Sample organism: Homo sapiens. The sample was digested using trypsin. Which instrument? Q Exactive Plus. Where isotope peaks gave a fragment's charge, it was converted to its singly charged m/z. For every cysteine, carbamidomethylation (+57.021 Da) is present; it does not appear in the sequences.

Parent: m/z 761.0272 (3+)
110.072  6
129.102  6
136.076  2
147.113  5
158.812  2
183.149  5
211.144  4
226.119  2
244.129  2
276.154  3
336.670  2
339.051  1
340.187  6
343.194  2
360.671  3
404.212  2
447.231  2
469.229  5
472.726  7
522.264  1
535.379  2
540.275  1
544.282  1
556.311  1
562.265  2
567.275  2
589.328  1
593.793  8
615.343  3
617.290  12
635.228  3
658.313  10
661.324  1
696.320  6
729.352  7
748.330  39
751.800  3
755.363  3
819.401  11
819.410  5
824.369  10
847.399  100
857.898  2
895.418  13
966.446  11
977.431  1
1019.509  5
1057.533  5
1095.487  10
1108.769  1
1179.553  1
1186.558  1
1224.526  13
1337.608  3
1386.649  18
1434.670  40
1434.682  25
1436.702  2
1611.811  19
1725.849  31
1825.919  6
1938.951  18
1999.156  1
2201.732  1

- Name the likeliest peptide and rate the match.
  {"HRDHAMVPLEEAAQEYQEK": "99%"}

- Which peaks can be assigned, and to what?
  Imm-H 110.072
y1-H2O 129.102
Imm-Y 136.076
y1 147.113
int. PL-CO 183.149
int. PL 211.144
y2 276.154
int. PLE 340.187
y3 404.212
int. PLEE 469.229
b8++ 472.726
y4 567.275
b10++ 593.793
b5 617.290
b11++ 658.313
y5 696.320
b13++ 729.352
b6 748.330
p-NH3+++ 755.363
a7 819.401
y6 824.369
b7 847.399
b15++ 857.898
y7 895.418
y8 966.446
b9 1057.533
y9 1095.487
b10 1186.558
y10 1224.526
y11 1337.608
b12 1386.649
y12 1434.670

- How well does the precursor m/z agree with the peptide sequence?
  m/z (calc) = 761.0271; error = +0.2 ppm.

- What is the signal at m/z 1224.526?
  m/z 1224.526 = y10; the last 10 residues (EEAAQEYQEK), charge 1+.

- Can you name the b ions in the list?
  b5, b6, b7, b8, b9, b10, b11, b12, b13 and b15.

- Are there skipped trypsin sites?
  Missed cleavage count: 1; located after R2.